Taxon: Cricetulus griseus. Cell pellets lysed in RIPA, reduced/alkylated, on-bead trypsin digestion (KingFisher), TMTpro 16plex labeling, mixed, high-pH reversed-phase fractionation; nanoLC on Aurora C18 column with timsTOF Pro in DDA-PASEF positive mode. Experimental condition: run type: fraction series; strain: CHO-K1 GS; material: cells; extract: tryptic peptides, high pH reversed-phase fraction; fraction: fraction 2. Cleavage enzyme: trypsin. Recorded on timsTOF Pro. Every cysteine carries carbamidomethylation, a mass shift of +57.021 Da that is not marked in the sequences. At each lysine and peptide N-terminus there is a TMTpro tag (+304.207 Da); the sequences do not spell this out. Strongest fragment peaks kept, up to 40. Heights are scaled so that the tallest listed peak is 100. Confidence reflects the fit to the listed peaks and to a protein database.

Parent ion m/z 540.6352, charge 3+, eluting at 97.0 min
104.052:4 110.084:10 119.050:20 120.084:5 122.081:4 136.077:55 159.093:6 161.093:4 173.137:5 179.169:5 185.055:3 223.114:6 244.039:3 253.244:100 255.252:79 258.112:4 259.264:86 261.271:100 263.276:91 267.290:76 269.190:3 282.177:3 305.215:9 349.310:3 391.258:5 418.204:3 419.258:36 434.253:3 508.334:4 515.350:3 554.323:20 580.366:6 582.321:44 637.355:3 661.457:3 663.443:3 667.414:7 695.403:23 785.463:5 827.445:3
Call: NYIVMDEK
Confidence: highly likely
Mods: only the fixed ones | Calculated monoisotopic mass: 1618.8886 Da | Error: -3.0 ppm | Share of listed intensity explained: 25% | Measured neutral mass: 1618.884 Da | Residues whose order the peaks leave open: V4-D6, E7-K8
Labelled peaks: [(104.052, "immonium M"), (136.077, "immonium Y"), (282.177, "y2-NH3++"), (305.215, "cleaved tag"), (391.258, "a1"), (419.258, "b1"), (554.323, "a2"), (580.366, "y2"), (582.321, "b2"), (667.414, "a3"), (695.403, "b3")]